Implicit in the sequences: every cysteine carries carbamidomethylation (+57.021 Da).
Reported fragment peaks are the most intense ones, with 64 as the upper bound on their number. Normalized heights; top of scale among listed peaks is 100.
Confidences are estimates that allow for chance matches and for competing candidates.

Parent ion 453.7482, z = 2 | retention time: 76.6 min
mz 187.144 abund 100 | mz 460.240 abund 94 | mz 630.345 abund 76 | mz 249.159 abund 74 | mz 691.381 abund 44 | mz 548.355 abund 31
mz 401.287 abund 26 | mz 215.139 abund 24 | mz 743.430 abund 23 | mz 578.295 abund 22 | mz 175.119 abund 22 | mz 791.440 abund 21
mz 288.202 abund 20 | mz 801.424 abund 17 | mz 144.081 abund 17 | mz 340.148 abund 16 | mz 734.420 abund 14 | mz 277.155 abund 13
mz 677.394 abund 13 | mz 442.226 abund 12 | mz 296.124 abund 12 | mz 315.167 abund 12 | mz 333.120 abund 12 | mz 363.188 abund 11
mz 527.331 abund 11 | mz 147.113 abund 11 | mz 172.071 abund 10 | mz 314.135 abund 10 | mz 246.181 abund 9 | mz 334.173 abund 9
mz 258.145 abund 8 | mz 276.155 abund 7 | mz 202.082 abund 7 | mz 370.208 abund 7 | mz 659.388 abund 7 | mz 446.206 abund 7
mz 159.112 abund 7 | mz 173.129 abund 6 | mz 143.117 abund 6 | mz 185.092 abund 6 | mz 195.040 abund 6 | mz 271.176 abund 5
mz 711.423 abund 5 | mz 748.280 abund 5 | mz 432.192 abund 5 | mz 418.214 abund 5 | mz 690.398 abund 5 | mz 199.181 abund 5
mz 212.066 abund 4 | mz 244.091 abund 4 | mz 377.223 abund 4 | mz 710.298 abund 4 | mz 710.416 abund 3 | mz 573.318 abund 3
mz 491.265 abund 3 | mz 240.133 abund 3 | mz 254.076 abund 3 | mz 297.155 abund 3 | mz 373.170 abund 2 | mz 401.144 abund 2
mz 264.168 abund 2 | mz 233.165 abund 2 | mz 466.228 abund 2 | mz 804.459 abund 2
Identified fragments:
y1 147.113
y2 276.155
y3 363.188
y4 460.240
y5 573.318
y6 630.345
y7 743.430
b2 277.155
b3 334.173
y2-H2O 258.145
y4-H2O 442.226
a2 249.159
internal PSE-H2O 296.124
internal PSE 314.135
Putative IDs:
- YLGLPSEK (prob. 0.99)
Modified residues: none
Matched intensity: 39%

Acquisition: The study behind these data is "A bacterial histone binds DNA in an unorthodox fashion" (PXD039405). Recorded for this sample: organism: Bdellovibrio bacteriovorus; material: cells; extract: whole cell extract; method: Q Exactive, HCD, 120 min gradient. The digesting enzyme was trypsin. These are HCD spectra.